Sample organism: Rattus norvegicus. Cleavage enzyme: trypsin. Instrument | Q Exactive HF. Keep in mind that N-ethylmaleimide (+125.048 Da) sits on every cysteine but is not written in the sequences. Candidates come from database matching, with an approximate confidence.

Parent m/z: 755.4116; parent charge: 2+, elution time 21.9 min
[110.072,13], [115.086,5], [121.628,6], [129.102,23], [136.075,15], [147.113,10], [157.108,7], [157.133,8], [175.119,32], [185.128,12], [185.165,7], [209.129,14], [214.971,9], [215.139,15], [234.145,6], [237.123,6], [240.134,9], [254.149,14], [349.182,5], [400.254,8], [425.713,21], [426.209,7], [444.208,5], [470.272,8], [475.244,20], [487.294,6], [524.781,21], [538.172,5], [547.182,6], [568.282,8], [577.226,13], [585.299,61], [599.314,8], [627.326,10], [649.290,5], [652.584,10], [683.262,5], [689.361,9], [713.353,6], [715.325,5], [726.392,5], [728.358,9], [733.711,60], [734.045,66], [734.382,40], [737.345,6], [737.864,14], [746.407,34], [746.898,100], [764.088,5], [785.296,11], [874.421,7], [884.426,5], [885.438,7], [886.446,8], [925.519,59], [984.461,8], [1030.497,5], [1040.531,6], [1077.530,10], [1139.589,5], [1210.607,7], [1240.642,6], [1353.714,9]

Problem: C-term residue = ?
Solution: Arginine, symbol R.

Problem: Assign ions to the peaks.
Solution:
175.119  y1 +R
349.182  y3 +SS
925.519  y9
1240.642  y12 +AED
1353.714  y13 +L
470.272  b4
585.299  b5 +D
713.353  b7 +GA
425.713  b8²⁺ +H
475.244  b9²⁺ +V
524.781  b10²⁺ +V
157.108  y1-H2O
746.407  p-H2O²⁺
746.898  p-NH3²⁺
157.133  internal LA-CO
185.128  internal LA
110.072  immonium H

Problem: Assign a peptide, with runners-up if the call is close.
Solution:
* RLAEDGAHVVISSR: confident